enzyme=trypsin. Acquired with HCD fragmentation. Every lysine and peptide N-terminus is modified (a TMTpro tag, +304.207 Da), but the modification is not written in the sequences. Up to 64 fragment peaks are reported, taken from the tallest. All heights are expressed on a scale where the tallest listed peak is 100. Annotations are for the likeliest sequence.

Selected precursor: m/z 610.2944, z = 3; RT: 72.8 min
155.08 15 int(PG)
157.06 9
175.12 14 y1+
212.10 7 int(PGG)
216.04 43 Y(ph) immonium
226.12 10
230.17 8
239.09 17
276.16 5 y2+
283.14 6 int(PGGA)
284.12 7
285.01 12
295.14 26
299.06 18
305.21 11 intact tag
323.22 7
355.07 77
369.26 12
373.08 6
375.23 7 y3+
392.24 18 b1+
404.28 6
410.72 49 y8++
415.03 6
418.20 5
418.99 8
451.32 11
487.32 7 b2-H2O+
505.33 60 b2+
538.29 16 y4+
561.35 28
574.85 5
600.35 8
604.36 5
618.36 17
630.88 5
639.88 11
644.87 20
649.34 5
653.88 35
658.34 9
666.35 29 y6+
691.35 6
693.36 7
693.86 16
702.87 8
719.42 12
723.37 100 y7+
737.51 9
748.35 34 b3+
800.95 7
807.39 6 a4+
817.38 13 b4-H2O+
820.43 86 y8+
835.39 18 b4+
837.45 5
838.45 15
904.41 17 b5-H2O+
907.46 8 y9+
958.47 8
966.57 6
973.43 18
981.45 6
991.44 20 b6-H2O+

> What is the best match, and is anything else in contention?
1) SLY[Phospho]SSSPGGAYVTR 99%

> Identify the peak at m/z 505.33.
You are looking at b2+ at m/z 505.33, which corresponds to the first 2 residues (SL), charge 1+.